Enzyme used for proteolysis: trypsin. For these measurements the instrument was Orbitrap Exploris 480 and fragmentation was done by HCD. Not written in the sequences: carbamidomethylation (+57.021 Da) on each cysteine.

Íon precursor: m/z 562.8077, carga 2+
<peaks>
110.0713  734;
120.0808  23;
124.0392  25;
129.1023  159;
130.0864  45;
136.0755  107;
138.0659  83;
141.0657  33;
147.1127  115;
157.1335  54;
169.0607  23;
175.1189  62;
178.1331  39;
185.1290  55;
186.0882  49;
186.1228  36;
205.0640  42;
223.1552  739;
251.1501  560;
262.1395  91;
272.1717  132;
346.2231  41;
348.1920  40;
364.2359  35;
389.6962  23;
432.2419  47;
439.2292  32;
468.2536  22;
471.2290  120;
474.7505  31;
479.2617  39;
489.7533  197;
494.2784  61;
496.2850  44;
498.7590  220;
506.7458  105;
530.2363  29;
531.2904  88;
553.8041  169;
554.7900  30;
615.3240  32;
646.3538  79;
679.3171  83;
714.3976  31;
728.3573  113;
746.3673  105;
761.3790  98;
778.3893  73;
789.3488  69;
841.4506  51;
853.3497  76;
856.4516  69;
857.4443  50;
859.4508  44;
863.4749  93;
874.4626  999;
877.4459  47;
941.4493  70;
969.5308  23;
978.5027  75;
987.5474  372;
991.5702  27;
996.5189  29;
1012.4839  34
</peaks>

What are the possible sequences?
HIIDRVEDK (0.99)

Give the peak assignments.
874.4626 → y7
223.1552 → a2
110.0713 → H immonium
251.1501 → b2
987.5474 → y8
489.7533 → b8(2+)
553.8041 → precursor-H2O(2+)
129.1023 → y1-H2O
147.1127 → y1
761.3790 → y6
863.4749 → b7
262.1395 → y2
646.3538 → y5
978.5027 → b8
856.4516 → y7-H2O
494.2784 → y8(2+)
857.4443 → y7-NH3
432.2419 → b7(2+)
130.0864 → y1-NH3
346.2231 → b3-H2O
479.2617 → b4
364.2359 → b3
969.5308 → y8-H2O
Probable co-eluting peptide: IAYVNKM(ox)DR [z=2] - y1 175.1189, b2 185.1290, b3 348.1920, y5 679.3171, y6 778.3893, y7 941.4493, y8 1012.4839